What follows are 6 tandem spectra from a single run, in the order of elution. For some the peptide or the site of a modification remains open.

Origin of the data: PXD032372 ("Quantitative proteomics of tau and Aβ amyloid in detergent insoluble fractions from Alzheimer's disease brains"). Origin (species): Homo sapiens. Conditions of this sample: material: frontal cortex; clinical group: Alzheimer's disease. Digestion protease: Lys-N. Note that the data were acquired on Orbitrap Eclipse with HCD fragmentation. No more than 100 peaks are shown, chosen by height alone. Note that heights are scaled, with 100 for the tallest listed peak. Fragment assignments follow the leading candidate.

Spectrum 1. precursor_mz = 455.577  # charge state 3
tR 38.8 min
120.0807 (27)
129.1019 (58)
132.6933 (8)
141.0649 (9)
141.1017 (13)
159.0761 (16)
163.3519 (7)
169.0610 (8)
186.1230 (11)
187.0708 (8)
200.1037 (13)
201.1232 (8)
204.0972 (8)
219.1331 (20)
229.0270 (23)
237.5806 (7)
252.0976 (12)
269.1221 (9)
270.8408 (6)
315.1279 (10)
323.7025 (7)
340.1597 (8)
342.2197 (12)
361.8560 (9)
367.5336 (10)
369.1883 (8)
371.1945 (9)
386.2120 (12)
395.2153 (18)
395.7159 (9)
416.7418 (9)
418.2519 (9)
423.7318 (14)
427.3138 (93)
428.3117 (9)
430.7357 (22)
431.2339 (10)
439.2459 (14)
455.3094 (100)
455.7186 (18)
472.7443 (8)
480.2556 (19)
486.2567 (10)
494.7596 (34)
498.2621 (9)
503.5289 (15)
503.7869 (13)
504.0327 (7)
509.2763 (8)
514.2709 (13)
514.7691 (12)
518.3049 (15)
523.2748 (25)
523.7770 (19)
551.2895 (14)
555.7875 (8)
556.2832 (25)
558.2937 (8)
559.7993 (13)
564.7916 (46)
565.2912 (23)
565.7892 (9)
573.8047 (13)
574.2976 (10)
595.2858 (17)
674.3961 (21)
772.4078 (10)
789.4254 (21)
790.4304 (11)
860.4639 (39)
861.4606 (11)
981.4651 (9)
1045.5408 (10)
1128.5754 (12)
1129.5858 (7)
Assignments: 219.1331 is y2 +LS, 186.1230 is b2 +KG, 518.3049 is b4 +FK[Carbamidomethyl], 674.3961 is b6 +GV, 789.4254 is b7 +D, 395.2153 is b7^2, 860.4639 is b8 +A, 430.7357 is b8^2, 494.7596 is b9^2 +Q, 1045.5408 is b10 +G, 523.2748 is b10^2, 573.8047 is b11^2 +T, 201.1232 is y2-H2O, 772.4078 is b7-NH3, 386.2120 is b7-H2O^2, 486.2567 is b9-NH3^2, 514.2709 is b10-H2O^2, 1128.5754 is b11-H2O, 564.7916 is b11-H2O^2, 315.1279 is internal DAQ, 120.0807 is immonium F, 395.7159 is b7^2 M+1, 431.2339 is b8^2 M+1, 514.7691 is b10-H2O^2 M+1, 523.7770 is b10^2 M+1, 565.2912 is b11-H2O^2 M+1, 565.7892 is b11-H2O^2 M+2, 790.4304 is b7 M+1, 861.4606 is b8 M+1, 1129.5858 is b11-H2O M+1
Top candidate: KGFK[Carbamidomethyl]GVDAQGTLS - 60%; [Carbamidomethyl]-KGFKGVDAQGTLS - 5%; something else - 35%

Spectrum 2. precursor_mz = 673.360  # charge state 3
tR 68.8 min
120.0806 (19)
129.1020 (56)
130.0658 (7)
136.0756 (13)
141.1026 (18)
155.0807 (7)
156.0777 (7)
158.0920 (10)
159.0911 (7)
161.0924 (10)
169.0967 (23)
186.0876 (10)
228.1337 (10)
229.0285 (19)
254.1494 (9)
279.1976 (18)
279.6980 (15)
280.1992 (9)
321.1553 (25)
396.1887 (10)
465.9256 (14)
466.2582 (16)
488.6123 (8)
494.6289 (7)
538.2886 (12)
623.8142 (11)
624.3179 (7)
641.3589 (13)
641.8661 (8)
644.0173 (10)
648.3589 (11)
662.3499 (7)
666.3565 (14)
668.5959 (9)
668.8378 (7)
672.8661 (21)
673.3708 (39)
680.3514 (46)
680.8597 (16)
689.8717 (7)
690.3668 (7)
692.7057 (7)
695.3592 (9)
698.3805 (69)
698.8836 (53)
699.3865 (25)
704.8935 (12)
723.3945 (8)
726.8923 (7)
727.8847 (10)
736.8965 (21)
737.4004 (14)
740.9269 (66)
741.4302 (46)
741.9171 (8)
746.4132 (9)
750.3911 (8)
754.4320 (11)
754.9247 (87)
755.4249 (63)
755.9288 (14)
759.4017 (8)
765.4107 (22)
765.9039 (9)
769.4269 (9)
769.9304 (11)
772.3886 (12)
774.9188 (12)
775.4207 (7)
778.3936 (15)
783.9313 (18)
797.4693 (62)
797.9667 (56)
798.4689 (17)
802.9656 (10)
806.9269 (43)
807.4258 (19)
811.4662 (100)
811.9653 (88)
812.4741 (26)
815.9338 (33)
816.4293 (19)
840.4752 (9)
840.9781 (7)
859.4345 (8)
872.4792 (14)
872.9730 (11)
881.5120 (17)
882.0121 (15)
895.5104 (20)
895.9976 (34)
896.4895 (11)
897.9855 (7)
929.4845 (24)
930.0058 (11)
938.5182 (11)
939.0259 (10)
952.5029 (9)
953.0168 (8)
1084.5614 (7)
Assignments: 161.0924 is y2 +AA, 623.8142 is b11^2, 680.3514 is b12^2 +L, 736.8965 is b13^2 +I, 765.4107 is b14^2 +G, 815.9338 is b15^2 +T, 872.4792 is b16^2 +L, 929.4845 is b17^2 +N, 641.3589 is y7-H2O, 727.8847 is b13-H2O^2, 806.9269 is b15-H2O^2, 624.3179 is b11^2 M+1, 737.4004 is b13^2 M+1, 807.4258 is b15-H2O^2 M+1, 816.4293 is b15^2 M+1, 872.9730 is b16^2 M+1
Top candidate: KM[Oxidation]N[Deamidated]GRKQSLGELIGTLNAA - 85%; KM[Oxidation]NGRKQ[Deamidated]SLGELIGTLNAA - 5%
Order not fixed by the main ion series: K1-E11

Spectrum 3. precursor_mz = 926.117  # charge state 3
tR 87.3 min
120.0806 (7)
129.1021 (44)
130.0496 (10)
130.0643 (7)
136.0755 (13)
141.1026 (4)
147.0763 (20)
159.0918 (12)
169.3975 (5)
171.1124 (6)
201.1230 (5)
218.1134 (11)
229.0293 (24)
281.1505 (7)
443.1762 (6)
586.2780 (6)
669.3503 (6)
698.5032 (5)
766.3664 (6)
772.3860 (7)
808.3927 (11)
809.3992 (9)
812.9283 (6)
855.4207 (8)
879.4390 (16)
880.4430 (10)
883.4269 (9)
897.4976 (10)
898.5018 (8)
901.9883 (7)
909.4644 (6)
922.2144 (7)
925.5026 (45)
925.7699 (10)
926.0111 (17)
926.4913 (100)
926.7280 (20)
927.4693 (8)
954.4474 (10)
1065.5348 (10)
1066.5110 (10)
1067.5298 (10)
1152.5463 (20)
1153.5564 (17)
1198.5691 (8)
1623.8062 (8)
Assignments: 281.1505 is y2 +YV, 883.4269 is y8, 954.4474 is y9 +A, 1067.5298 is y10 +L, 855.4207 is y16^2, 808.3927 is b7, 879.4390 is b8 +A, 1065.5348 is b9 +W, 1152.5463 is b10 +S, 136.0755 is immonium Y, 159.0918 is immonium W, 809.3992 is b7 M+1, 880.4430 is b8 M+1, 1153.5564 is b10 M+1
Top candidate: KGSIYC[Carbamidomethyl]VAWSPC[Carbamidomethyl]GQLLATGSNDKYV at M+2 - 90%
Order not fixed by the main ion series: K1-V7, P11-L15, T18-K23, Y24-V25

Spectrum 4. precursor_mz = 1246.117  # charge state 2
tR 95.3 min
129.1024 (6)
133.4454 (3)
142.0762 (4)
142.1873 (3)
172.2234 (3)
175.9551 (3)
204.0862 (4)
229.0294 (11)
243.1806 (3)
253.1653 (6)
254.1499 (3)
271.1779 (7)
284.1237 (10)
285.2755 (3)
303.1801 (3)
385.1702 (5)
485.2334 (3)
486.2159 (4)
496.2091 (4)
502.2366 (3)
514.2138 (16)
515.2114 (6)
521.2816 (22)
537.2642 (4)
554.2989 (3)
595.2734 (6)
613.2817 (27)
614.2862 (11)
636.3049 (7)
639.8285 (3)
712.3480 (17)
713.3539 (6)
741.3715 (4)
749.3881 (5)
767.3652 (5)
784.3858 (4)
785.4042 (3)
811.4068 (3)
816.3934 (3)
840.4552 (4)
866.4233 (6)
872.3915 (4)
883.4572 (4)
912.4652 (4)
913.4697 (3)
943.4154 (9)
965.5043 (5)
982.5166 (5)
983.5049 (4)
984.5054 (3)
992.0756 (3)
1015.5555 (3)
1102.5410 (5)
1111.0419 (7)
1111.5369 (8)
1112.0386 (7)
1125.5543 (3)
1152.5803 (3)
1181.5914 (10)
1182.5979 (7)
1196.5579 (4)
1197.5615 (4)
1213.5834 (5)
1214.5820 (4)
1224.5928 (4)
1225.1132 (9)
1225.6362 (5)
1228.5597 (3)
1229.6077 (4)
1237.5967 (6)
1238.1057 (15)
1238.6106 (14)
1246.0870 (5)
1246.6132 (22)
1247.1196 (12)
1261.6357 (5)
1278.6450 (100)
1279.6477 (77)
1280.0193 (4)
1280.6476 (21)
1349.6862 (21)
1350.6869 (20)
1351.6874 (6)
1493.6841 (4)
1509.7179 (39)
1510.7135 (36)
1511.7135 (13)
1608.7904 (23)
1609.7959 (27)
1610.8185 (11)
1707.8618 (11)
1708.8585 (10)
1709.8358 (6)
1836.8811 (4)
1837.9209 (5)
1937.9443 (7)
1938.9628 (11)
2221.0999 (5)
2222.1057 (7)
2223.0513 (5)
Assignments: 303.1801 is y2 +RQ, 521.2816 is y4 +FA, 636.3049 is y5 +D, 749.3881 is y6 +I, 912.4652 is y7 +Y, 983.5049 is y8 +A, 1181.5914 is y10 +PT, 1278.6450 is y11 +P, 639.8285 is y11^2, 1349.6862 is y12 +A, 1509.7179 is y13 +C[Carbamidomethyl], 1608.7904 is y14 +V, 1707.8618 is y15 +V, 1836.8811 is y16 +E, 1937.9443 is y17 +T, 2221.0999 is y20 +PAD, 1111.0419 is y20^2, 271.1779 is b2 +[Carbamyl]-KV, 554.2989 is b5 +PAD, 784.3858 is b7 +TE, 883.4572 is b8 +V, 982.5166 is b9 +V, 1213.5834 is b11 +C[Carbamidomethyl]A, 1261.6357 is y11-NH3, 1102.5410 is y20-NH3^2, 253.1653 is b2-H2O, 254.1499 is b2-NH3, 537.2642 is b5-NH3, 767.3652 is b7-NH3, 866.4233 is b8-NH3, 965.5043 is b9-NH3, 1196.5579 is b11-NH3, 1837.9209 is b17-H2O, 243.1806 is a2, 1237.5967 is precursor-NH3^2, 284.1237 is internal PAD, 385.1702 is internal PADT, 514.2138 is internal PADTE, 613.2817 is internal PADTEV, 614.2862 is internal PADTEV M+1, 913.4697 is y7 M+1, 984.5054 is y8 M+1, 1111.5369 is y20^2 M+1, 1112.0386 is y20^2 M+2, 1182.5979 is y10 M+1, 1197.5615 is b11-NH3 M+1, 1214.5820 is b11 M+1, 1238.1057 is precursor-NH3^2 M+1, 1238.6106 is precursor-NH3^2 M+2, 1279.6477 is y11 M+1, 1280.6476 is y11 M+2, 1350.6869 is y12 M+1, 1351.6874 is y12 M+2, 1510.7135 is y13 M+1, 1511.7135 is y13 M+2, 1609.7959 is y14 M+1, 1708.8585 is y15 M+1, 1938.9628 is y17 M+1, 2222.1057 is y20 M+1
Top candidate: [Carbamyl]-KVPADTEVVC[Carbamidomethyl]APPTAYIDFARQ - 80%; something else - 20%

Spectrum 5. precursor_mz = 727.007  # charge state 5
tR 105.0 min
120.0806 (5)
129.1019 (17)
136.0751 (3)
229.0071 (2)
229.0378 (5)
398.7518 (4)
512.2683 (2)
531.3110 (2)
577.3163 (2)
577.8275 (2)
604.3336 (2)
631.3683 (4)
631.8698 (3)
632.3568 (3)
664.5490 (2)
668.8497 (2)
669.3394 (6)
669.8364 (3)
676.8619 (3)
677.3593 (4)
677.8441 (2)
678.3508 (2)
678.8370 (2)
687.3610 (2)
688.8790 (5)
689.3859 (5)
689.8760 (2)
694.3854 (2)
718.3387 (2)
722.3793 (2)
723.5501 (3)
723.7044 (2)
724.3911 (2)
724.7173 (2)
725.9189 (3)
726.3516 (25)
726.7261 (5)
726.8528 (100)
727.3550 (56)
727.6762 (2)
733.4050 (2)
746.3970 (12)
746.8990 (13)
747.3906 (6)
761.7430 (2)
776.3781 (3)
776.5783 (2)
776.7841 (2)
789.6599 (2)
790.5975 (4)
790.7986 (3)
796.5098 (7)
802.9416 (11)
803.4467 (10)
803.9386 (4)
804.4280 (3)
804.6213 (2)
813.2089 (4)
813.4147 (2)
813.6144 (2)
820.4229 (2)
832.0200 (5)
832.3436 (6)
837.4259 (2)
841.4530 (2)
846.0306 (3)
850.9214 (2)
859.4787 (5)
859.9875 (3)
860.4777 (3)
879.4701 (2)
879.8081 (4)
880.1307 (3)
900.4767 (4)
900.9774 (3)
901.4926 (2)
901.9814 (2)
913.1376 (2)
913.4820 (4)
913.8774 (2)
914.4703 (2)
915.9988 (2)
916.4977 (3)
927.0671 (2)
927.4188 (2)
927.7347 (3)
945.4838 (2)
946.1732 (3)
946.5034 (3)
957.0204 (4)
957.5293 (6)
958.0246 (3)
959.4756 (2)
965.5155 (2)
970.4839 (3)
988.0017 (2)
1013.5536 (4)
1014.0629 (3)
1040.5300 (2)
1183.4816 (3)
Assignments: 531.3110 is y9^2, 631.3683 is y11^2 +SL, 688.8790 is y12^2 +D, 746.3970 is y13^2 +D, 802.9416 is y14^2 +L, 859.4787 is y15^2 +L, 879.4701 is y24^3, 913.1376 is y25^3 +T, 945.4838 is y26^3 +P, 796.5098 is b7, 398.7518 is b7^2, 900.4767 is b17^2, 957.0204 is b18^2 +L, 1013.5536 is b19^2 +L, 120.0806 is immonium F, 631.8698 is y11^2 M+1, 689.3859 is y12^2 M+1, 746.8990 is y13^2 M+1, 803.4467 is y14^2 M+1, 859.9875 is y15^2 M+1, 879.8081 is y24^3 M+1, 900.9774 is b17^2 M+1, 957.5293 is b18^2 M+1, 958.0246 is b18^2 M+2, 1014.0629 is b19^2 M+1
Top candidate: KVRLLADPTGAFGKETDLLLDDSLVSIFGNRRL at M+1 - 90%
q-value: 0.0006; Order not fixed by the main ion series: K1-D7, G10-D17, S23-L24, V25-L33

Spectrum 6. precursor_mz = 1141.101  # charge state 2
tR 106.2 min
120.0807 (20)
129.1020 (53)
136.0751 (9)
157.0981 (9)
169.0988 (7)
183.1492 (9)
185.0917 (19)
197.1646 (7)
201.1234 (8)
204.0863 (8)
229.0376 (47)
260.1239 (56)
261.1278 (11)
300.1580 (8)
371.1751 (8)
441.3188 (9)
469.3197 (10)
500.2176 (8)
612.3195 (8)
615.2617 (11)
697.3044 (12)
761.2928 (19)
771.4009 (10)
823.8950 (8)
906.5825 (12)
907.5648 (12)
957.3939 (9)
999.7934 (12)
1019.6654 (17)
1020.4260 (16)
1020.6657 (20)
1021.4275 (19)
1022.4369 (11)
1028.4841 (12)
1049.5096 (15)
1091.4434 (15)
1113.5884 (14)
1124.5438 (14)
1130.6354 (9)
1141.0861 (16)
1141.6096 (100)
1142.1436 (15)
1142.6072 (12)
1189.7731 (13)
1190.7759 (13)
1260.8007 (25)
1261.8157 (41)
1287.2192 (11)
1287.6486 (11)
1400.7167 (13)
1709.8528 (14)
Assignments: 260.1239 is y3 +PSG, 1020.4260 is y9, 1091.4434 is y10 +A, 469.3197 is b4, 906.5825 is b8, 1019.6654 is b9 +I, 1189.7731 is b11 +GL, 1260.8007 is b12 +A, 441.3188 is a4, 371.1751 is internal PLC[Carbamidomethyl], 500.2176 is internal PLC[Carbamidomethyl]E, 261.1278 is y3 M+1, 1020.6657 is b9 M+1, 1021.4275 is y9 M+1, 1022.4369 is y9 M+2, 1190.7759 is b11 M+1
Top candidate: KLNLPINIIGLAPLC[Carbamidomethyl]ENM[Oxidation]PSG at M+1 - 60%; KLNLPINIIGLAPLC[Carbamidomethyl]EN[Deamidated]M[Oxidation]PSG - 30%